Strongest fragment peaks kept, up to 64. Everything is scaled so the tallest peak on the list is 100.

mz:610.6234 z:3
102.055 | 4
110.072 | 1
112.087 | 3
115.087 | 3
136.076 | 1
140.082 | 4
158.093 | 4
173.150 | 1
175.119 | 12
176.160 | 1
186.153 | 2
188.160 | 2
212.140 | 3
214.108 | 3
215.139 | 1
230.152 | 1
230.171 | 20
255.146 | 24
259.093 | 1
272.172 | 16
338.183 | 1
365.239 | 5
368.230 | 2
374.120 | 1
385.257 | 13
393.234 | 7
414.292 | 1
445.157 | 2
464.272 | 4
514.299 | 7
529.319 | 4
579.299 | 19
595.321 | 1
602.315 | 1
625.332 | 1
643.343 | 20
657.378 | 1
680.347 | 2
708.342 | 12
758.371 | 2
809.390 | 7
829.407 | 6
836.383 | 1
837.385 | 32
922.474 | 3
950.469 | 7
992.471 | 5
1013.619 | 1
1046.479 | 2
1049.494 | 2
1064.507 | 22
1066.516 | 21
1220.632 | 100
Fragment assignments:
  175.119 y1 +R
  338.183 y2 +Y
  595.321 y5 +SAV
  414.292 b2 +[TMT6plex]-AL
  529.319 b3 +D
  657.378 b4 +Q
  158.093 y1-17
  112.087 Imm-R-17
  136.076 Imm-Y
  230.171 whole tag
Sequence: [TMT6plex]-ALDQSDNDM[Oxidation]SAVYR
ID confidence: 90%
Modifications: a TMT 6/10/11-plex tag on the N-terminus and oxidation on M9
Molecular formula: C72[13C]4H121N20[15N]O29S
Precursor mass error: +1.1 ppm
Explained intensity: 11%
Bond coverage: 6 of 13
Observed mass: 1828.848 Da

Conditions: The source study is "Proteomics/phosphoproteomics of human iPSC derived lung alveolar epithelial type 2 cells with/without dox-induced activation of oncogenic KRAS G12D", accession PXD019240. The sample originates from Homo sapiens. Recorded for this sample: strain: iPSC line with NKX2-1 GFP and SFTPC tdTomato reporters; material: iPSC-derived alveolar epithelial type 2 cells; genotype: doxycycline-inducible KRAS G12D in AAVS1; extract: whole proteome; tmt mix: doxycycline vs vehicle. Protease used: trypsin. For these measurements the instrument was Q Exactive HF-X. Note that fragments of known charge are reported as if singly charged.